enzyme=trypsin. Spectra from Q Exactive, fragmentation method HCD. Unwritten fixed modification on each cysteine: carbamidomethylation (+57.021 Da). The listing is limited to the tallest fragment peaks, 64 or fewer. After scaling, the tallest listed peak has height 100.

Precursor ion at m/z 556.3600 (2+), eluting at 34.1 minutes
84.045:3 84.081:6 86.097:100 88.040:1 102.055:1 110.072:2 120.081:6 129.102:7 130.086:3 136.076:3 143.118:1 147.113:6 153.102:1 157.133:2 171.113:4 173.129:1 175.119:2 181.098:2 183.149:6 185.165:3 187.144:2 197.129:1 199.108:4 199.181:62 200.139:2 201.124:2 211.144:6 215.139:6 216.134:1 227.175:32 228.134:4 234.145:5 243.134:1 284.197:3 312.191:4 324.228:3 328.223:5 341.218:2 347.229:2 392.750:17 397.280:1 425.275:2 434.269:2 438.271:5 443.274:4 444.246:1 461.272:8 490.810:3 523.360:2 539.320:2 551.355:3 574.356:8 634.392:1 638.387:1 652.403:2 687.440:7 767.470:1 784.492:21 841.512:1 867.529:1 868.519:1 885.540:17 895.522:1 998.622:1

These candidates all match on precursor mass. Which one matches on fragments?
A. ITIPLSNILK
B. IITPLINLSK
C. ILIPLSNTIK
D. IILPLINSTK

B, i.e. IITPLINLSK. Matched b and y ions stand at 9 for A, 14 for B, 5 for C and 5 for D.

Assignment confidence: 0.99
Ions assigned:
147.113  y1
234.145  y2
347.229  y3
461.272  y4
574.356  y5
687.440  y6
784.492  y7
392.750  y7²⁺
885.540  y8
443.274  y8²⁺
998.622  y9
227.175  b2
328.223  b3
425.275  b4
129.102  y1-H2O
130.086  y1-NH3
216.134  y2-H2O
444.246  y4-NH3
767.470  y7-NH3
867.529  y8-H2O
868.519  y8-NH3
434.269  y8-H2O²⁺
490.810  y9-H2O²⁺
199.181  a2
397.280  a4
171.113  int TP-CO
173.129  int LS-CO
181.098  int TP-H2O
183.149  int PL-CO
187.144  int IT-CO
197.129  int IT-H2O
199.108  int TP
200.139  int IN-CO
201.124  int LS
211.144  int PL
215.139  int IT
228.134  int IN
312.191  int ITP
324.228  int PLI
341.218  int LIN
438.271  int PLIN
551.355  int PLINL
638.387  int PLINLS
84.081  imm. K-NH3
86.097  imm. L/I